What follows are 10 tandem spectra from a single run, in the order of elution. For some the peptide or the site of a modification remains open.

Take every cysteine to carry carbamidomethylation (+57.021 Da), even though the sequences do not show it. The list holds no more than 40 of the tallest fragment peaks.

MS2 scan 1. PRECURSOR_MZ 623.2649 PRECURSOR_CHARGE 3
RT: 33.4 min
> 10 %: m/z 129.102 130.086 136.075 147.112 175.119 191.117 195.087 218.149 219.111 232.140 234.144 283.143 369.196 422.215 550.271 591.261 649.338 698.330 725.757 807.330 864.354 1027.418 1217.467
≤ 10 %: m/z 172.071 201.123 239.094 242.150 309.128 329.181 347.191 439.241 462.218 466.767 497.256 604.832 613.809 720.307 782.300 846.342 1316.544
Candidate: GGGGGGGGPGGEQETQELASK + a potassium ion in place of a proton (+37.956 Da) (site open)
Confidence in the match: 0.40
Runners-up: other, 0.60
Matched peaks:
| m/z | ion |
|---|---|
| 129.102 | y1-18 |
| 147.112 | y1 |
| 234.144 | y2 |
| 130.086 | y1-17 |
| 329.181 | y6-18^2 |
| 172.071 | b3 |
| 201.123 | y4-17^2 |

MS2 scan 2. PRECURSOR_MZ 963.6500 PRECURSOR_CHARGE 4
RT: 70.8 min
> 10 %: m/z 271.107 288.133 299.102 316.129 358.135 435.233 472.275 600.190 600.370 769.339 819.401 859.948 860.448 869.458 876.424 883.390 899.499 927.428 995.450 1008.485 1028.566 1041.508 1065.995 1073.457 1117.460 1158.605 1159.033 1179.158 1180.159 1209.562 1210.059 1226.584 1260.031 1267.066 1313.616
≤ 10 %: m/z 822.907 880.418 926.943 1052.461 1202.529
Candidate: WEGEDEDEDVKDNWDDDDDEN(+0.98)KEEAEVKPEVK
Confidence in the match: 0.60
Runners-up: WEGEDEDEDVKDNWDDDDDENKEEAEVKPEVK via the M+1 peak, 0.15; other, 0.25
The extra dalton could be deamidation or an isotope peak.
Matched peaks for the leading candidate:
| m/z | ion |
|---|---|
| 472.275 | y4 |
| 316.129 | b2 |
| 288.133 | a2 |
| 883.390 | y22^3 |
| 1117.460 | y28^3 |
| 1028.566 | y9 |
| 600.370 | y5 |
| 995.450 | y17^2 |
| 822.907 | y14^2 |
| 880.418 | y15^2 |

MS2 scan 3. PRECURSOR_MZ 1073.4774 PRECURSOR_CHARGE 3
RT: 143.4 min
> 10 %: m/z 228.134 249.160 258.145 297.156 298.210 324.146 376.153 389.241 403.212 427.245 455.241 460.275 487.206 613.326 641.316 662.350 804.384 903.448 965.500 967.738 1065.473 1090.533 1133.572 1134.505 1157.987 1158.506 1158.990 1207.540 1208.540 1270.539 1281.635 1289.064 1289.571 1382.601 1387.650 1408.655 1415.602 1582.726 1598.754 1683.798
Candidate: AFVHWYVGEGMEEGEFSEAREDMAALEK via the M+1 peak
Confidence in the match: 0.30
Runners-up: other, 0.70
Matched peaks:
| m/z | ion |
|---|---|
| 455.241 | b4 |
| 1289.571 | y23^2+i |
| 641.316 | b5 |
| 427.245 | a4 |
| 804.384 | b6 |
| 903.448 | b7 |
| 258.145 | y2-18 |
| 1207.540 | y22^2 |
| 662.350 | y6 |
| 613.326 | a5 |
| 1157.987 | y21^2 |
| 389.241 | y3 |
| 1289.064 | y23^2 |
| 460.275 | y4 |
| 1133.572 | y10 |

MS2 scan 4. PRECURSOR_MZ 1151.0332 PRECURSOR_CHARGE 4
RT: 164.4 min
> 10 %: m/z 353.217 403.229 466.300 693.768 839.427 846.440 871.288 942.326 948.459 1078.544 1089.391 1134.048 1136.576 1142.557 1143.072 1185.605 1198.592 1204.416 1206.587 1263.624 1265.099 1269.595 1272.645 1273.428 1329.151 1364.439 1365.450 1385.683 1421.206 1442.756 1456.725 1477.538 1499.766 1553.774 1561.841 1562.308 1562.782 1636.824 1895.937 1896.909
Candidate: VYDACM(+15.99)DAFDCLPLAALMNQQFLCVHGGLSPEINTLDDIR via the M+2 peak
Confidence in the match: 0.99
Modified residues: oxidation on M6; Organism: Mus musculus
Matched peaks:
| m/z | ion |
|---|---|
| 1185.605 | y10 |
| 1499.766 | y14 |
| 1477.538 | b12 |
| 1329.151 | y23^2 |
| 1263.624 | y22^2 |
| 942.326 | b8 |
| 353.217 | PLAA internal |
| 1636.824 | y15 |
| 1272.645 | y11 |
| 1385.683 | y24^2 |
| 846.440 | y7 |
| 1204.416 | b10 |
| 1421.206 | y25^2 |
| 403.229 | y3 |
| 1089.391 | b9 |
| 1078.544 | y19^2 |
| 1365.450 | b11+i |
| 1895.937 | y17 |
| 1456.725 | y26^2 |
| 1364.439 | b11 |
| 1442.756 | y13 |
| 1134.048 | y20-17^2 |
| 1142.557 | y20^2 |
| 466.300 | PLAAL internal |
| 871.288 | b7 |
| 1206.587 | y21^2 |
| 948.459 | y17^2 |

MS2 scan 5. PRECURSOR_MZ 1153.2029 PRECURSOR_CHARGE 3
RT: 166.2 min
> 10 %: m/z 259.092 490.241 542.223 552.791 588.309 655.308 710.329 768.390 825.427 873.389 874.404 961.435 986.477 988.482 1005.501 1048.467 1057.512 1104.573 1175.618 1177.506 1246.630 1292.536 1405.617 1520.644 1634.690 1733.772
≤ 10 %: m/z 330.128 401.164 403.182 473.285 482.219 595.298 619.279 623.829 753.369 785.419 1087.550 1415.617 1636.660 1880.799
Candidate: QPFADLIGYVAAEEAFVNDIDESSPGTEWER via the M+2 peak
Confidence in the match: 0.99
Modified residues: none; Organism: Mus musculus
Matched peaks:
| m/z | ion |
|---|---|
| 874.404 | y7 |
| 961.435 | y8 |
| 1292.536 | y11 |
| 1634.690 | y14 |
| 1048.467 | y9 |
| 542.223 | b5-17 |
| 490.241 | y3 |
| 1104.573 | b10 |
| 1005.501 | b9 |
| 1177.506 | y10 |
| 655.308 | b6-17 |
| 768.390 | b7-17 |
| 1405.617 | y12 |
| 1733.772 | y15 |
| 1520.644 | y13 |
| 259.092 | EE internal |
| 988.482 | b9-17 |
| 1175.618 | b11 |
| 1246.630 | b12 |
| 785.419 | b7 |
| 330.128 | AEE internal |
| 401.164 | AAEE internal |
| 1880.799 | y16 |
| 1087.550 | b10-17 |
| 619.279 | y4 |

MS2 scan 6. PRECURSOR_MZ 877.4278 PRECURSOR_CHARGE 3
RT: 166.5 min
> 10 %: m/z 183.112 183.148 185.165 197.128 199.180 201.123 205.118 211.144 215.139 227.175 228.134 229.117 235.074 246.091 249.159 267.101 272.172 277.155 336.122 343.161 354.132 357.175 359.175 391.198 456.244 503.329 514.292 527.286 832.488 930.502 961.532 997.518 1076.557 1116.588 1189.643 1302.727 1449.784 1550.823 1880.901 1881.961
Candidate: IDQSEFEGFEYINPLLLSAEESV via the M+1 peak
Confidence in the match: 0.20
Runners-up: SSALPACLGCALSGDGERGEAAARPR via the M+1 peak, 0.05; other, 0.75
Different peptides fit this precursor.
Matched peaks for the leading candidate:
| m/z | ion |
|---|---|
| 201.123 | a2 |
| 229.117 | b2 |
| 205.118 | y2 |
| 357.175 | b3 |

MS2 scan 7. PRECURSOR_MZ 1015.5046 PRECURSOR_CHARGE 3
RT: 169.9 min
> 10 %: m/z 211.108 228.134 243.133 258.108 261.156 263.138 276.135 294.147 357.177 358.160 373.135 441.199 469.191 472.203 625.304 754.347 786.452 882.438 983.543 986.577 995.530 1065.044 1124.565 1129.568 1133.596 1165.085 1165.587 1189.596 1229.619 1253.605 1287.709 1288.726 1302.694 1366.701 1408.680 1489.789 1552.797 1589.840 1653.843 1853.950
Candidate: VQEDLEAEFQSLTSVLEELKESMLM(+15.99)K via the M+2 peak
Confidence in the match: 0.95
Modified residues: oxidation on M25; Organism: Mus musculus
Matched peaks:
| m/z | ion |
|---|---|
| 228.134 | b2 |
| 211.108 | b2-17 |
| 1366.701 | y11 |
| 1165.587 | y20^2+i |
| 1653.843 | y14 |
| 1253.605 | y10 |
| 294.147 | y2 |
| 472.203 | b4 |
| 358.160 | EDL internal |
| 373.135 | QED internal |
| 1065.044 | y18^2 |
| 357.177 | b3 |
| 882.438 | y7 |
| 276.135 | y2-18 |
| 1302.694 | y11-64 |
| 1552.797 | y13 |
| 1589.840 | y14-64 |
| 258.108 | QE internal |
| 1165.085 | y20^2 |
| 625.304 | y5 |
| 243.133 | LE internal |
| 995.530 | y8 |
| 1229.619 | y21^2 |
| 754.347 | y6 |
| 1129.568 | y19^2 |
| 1853.950 | y16 |
| 1124.565 | y9 |

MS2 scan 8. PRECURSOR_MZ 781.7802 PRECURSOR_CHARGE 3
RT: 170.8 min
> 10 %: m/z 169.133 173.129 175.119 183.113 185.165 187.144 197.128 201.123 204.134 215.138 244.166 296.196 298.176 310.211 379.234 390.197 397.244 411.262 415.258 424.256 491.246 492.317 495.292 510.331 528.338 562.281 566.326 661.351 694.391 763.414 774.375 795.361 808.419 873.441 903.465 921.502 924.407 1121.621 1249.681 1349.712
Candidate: VTLTLPVLNAAQSIIFVATGEGK via the M+1 peak
Confidence in the match: 0.50
Runners-up: VTLTLPVLN(+0.98)AAQSIIFVATGEGK, 0.40
Organism: Mus musculus
Matched peaks for the leading candidate:
| m/z | ion |
|---|---|
| 808.419 | y8 |
| 921.502 | y9 |
| 562.281 | y6 |
| 491.246 | y5 |
| 201.123 | b2 |
| 397.244 | b4-18 |
| 661.351 | y7 |
| 173.129 | a2 |
| 1121.621 | y11 |
| 390.197 | y4 |
| 197.128 | PV internal |
| 296.196 | b3-18 |
| 510.331 | b5-18 |
| 204.134 | y2 |
| 411.262 | TLPV internal |
| 495.292 | PVLNA internal |
| 215.138 | TL internal |
| 310.211 | LPV internal |
| 415.258 | b4 |
| 169.133 | PV-28 internal |
| 528.338 | b5 |
| 424.256 | PVLN internal |
| 1249.681 | y12 |
| 187.144 | TL-28 internal |
| 183.113 | b2-18 |
| 566.326 | PVLNAA internal |

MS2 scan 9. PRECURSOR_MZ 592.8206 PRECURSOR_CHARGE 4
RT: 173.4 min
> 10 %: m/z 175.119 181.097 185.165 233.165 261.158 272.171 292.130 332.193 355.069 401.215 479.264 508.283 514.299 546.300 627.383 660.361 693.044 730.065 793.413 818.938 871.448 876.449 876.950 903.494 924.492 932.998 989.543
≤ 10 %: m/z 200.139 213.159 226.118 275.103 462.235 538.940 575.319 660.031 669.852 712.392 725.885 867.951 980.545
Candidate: YQVLLDGLVLQGLYQLLEPR plus a calcium ion in place of two protons (+37.947 Da), site not determined
Confidence in the match: 0.40
Runners-up: other, 0.60
Matched peaks:
| m/z | ion |
|---|---|
| 272.171 | y2 |
| 292.130 | b2 |
| 932.998 | y16^2 |
| 175.119 | y1 |
| 876.950 | y15^2+i |
| 514.299 | y4 |
| 876.449 | y15^2 |
| 627.383 | y5 |
| 989.543 | y17^2 |
| 924.492 | y16-17^2 |
| 401.215 | y3 |
| 275.103 | b2-17 |
| 462.235 | QGLY internal |

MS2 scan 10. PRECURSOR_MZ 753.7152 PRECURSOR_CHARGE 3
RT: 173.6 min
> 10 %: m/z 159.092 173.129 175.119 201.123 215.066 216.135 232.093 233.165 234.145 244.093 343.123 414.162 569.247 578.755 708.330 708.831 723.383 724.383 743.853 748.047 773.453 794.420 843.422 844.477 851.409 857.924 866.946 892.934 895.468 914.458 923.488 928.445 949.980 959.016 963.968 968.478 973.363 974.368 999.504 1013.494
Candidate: unassigned

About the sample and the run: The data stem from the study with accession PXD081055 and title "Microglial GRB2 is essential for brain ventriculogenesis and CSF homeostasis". The sample under study is from Mus musculus. Protease for the digest: trypsin. For these measurements the instrument was Q Exactive Plus and fragmentation was done by HCD.